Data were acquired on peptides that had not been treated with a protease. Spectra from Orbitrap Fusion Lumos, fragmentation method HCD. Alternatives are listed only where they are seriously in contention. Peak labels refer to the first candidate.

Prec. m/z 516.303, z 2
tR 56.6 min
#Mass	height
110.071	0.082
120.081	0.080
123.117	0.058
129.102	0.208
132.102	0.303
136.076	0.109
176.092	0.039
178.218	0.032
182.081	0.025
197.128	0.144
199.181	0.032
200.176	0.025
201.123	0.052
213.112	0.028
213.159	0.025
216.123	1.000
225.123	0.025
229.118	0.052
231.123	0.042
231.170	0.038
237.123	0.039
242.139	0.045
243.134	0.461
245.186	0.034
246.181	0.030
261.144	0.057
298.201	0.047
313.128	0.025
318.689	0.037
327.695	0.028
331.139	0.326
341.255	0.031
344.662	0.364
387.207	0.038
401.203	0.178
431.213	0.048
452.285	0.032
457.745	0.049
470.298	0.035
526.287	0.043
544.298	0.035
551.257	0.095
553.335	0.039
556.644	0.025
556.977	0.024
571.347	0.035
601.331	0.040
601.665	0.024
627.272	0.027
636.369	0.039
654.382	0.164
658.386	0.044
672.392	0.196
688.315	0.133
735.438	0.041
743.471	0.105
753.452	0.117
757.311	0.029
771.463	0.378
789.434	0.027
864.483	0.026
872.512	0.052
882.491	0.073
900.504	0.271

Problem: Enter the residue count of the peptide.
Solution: Residue count: 9.

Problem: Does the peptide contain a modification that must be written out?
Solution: No, none.

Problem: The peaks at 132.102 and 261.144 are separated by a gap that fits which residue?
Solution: Spacing 129.042 -> glutamate (E), residue mass 129.043.

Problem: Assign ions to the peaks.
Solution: y1 +I = 132.102 | y2 +E = 261.144 | b3 +KVL = 341.255 | b4 +E = 470.298 | b5 +T = 571.347 | b6 +T = 672.392 | b7 +V = 771.463 | b8 +E = 900.504 | y2-18 = 243.134 | y5-18 = 544.298 | b4-18 = 452.285 | b5-18 = 553.335 | b6-18 = 654.382 | b6-18(2+) = 327.695 | b7-18 = 753.452 | b8-18 = 882.491 | a2 = 200.176 | a7 = 743.471 | a8 = 872.512 | int(ETTV) = 431.213

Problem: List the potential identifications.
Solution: KVLETTVEI (prob. 99%)

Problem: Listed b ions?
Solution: b3, b4, b5, b6, b7 and b8.

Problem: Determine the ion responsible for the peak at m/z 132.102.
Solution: Ion: y1. m/z: 132.102. Corresponds to the last residue (I), charge 1+.

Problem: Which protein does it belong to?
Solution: Vacuolar protein sorting-associated protein 35 (VPS35, Q96QK1), residues 371 to 379.